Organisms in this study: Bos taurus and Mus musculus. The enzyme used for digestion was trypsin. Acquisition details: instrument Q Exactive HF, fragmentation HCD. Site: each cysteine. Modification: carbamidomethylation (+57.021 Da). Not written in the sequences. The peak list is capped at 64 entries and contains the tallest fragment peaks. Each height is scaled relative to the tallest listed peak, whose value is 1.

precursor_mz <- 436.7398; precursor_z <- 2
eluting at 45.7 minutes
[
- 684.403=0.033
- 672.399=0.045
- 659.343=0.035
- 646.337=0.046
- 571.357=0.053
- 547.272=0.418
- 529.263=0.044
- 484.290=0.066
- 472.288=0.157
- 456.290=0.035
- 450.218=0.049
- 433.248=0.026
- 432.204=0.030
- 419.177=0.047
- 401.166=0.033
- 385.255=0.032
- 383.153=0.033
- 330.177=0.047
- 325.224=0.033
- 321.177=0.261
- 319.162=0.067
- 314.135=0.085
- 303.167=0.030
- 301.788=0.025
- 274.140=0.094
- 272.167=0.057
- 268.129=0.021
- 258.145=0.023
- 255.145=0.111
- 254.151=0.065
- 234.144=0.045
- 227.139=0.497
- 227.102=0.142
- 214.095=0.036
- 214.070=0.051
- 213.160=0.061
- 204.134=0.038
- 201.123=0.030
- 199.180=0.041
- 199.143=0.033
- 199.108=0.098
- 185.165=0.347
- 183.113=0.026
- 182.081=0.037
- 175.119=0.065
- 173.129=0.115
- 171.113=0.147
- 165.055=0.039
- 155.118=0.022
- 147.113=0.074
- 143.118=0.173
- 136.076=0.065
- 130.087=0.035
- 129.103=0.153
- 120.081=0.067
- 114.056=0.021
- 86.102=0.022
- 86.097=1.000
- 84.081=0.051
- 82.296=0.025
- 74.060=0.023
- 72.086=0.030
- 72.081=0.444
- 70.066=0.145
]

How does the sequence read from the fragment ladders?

Precursor neutral mass is 871.465 Da (m/z 436.7398, charge state 2+).

The y ladder begins at 19.018 (water plus a proton) and is read from the C-terminus:
y1 147.113: +128.095 = K
y2 234.144: +87.031 = S
y3 321.177: +87.033 = S
y4 450.218: +129.041 = E
y5 547.272: +97.054 = P
y6 646.337: +99.065 = V
From the last y ion to the whole peptide (MH+): 226.14 = a gap (residues unknown)

We read the b series from the N-terminus, starting from a proton (1.007):
b1 114.056: +113.049 = A with the terminal +42.01
b2 227.139: +113.083 = L/I

Peptide match (ac)-ALVPESSK; calc. mass 871.465 Da. Note that the steps do not separate L from I.

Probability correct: 0.99
Ions assigned: 70.066 (P immonium); 72.081 (V immonium); 84.081 (K-17 immonium); 86.097 (L/I immonium); 114.056 (b1); 129.103 (y1-18); 130.087 (y1-17); 147.113 (y1); 185.165 (internal LV-28); 199.108 (internal PE-28); 199.143 (a2); 213.160 (internal LV); 227.102 (internal PE); 227.139 (b2); 234.144 (y2); 274.140 (y5^2); 303.167 (y3-18); 314.135 (internal PES); 321.177 (y3); 401.166 (internal PESS); 432.204 (y4-18); 450.218 (y4); 529.263 (y5-18); 547.272 (y5); 646.337 (y6)